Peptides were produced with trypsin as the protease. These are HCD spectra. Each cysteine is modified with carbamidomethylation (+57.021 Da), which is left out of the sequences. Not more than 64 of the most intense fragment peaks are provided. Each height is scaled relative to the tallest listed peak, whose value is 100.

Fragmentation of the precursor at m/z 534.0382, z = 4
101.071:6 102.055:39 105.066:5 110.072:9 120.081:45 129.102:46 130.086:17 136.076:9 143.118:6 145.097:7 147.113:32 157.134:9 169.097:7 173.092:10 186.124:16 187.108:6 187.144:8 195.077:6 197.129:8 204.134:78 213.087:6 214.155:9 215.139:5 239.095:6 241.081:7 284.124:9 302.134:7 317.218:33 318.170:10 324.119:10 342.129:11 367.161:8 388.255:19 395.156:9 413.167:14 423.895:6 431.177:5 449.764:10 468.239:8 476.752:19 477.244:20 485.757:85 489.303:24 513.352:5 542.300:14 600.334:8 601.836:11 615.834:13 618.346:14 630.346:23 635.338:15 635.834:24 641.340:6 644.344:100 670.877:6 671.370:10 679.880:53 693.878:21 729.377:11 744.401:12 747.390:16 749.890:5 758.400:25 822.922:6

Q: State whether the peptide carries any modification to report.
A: None to report.

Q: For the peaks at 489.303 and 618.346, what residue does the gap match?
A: Taking the difference yields 129.043, in agreement with glutamate (E), residue mass 129.043.

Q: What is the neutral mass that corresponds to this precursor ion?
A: 2132.124 Da, where the mass equals 4 times (m/z − 1.00728).

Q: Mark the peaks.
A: a1+ at 101.071; E immonium at 102.055; F immonium at 120.081; y1-H2O+ at 129.102; y1-NH3+ at 130.086; internal TA-CO at 145.097; y1+ at 147.113; internal TA at 173.092; y2-H2O+ at 186.124; y2-NH3+ at 187.108; y2+ at 204.134; a2+ at 214.155; internal ETA-H2O at 284.124; internal ETA at 302.134; y3+ at 317.218; y4+ at 388.255; internal EETA at 431.177; b8-H2O++ at 476.752; b8-NH3++ at 477.244; b8++ at 485.757; y5+ at 489.303; b9++ at 542.300; y6-H2O+ at 600.334; b10++ at 615.834; y6+ at 618.346; b11-H2O++ at 635.338; b11-NH3++ at 635.834; b11++ at 644.344; b12++ at 693.878; y7-H2O+ at 729.377; y7+ at 747.390; b13-NH3++ at 749.890; b13++ at 758.400; b14++ at 822.922

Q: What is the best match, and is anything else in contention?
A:
1. QLAERRTDIFGVEETAIGK (very strong)

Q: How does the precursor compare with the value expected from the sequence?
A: Expected m/z 534.0379; deviation +0.5 ppm.